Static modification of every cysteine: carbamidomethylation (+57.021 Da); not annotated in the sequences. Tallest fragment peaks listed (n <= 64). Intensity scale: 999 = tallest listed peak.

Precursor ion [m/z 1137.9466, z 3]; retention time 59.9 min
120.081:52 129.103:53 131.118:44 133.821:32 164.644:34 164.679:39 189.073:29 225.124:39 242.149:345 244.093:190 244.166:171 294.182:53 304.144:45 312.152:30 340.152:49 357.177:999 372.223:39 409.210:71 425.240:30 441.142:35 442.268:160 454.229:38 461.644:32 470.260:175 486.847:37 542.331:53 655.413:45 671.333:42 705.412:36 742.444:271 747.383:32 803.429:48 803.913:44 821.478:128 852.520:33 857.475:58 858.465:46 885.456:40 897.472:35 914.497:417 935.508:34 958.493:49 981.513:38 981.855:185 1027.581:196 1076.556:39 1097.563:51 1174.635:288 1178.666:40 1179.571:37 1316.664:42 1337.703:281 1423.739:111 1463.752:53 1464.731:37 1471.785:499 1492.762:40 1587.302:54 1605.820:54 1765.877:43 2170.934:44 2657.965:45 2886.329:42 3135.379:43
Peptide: IQDLPPVDLSLVNKDENAIYFLGN[+0.9840]SLGLQPK
Estimated probability: 90%
Modified residues: deamidation on N24 | Chemical formula: C155H247N37O49 | Calculated mass: 3410.7973 Da | Explained intensity: 72% | From protein: Kynureninase (KYNU, Q16719) | Species: Homo sapiens | Order not shown by the fragments: I1-Q2, P5-A18, G27-L28, P30-K31
Matched peaks:
| m/z | ion |
|---|---|
| 244.166 | y2 |
| 372.223 | y3 |
| 542.331 | y5 |
| 655.413 | y6 |
| 742.444 | y7 |
| 857.475 | y8 |
| 914.497 | y9 |
| 1027.581 | y10 |
| 1174.635 | y11 |
| 1337.703 | y12 |
| 1471.785 | y27^2 |
| 242.149 | b2 |
| 357.177 | b3 |
| 470.260 | b4 |
| 981.513 | b18^2 |
| 129.103 | y1-H2O |
| 897.472 | y9-NH3 |
| 1316.664 | y24-NH3^2 |
| 225.124 | b2-NH3 |
| 340.152 | b3-NH3 |
| 442.268 | a4 |
| 244.093 | internal QD |
| 294.182 | internal PPV |
| 409.210 | internal PPVD |
| 425.240 | internal PVDL |
| 454.229 | internal QDLP |
| 120.081 | F immonium |

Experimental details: The sample under study is from Homo sapiens. Experimental condition: material: macrophage secretome; strain: primary macrophages; method: LC-MS/MS, Q Exactive. Enzyme used for proteolysis: trypsin. The peptide ions were fragmented by HCD.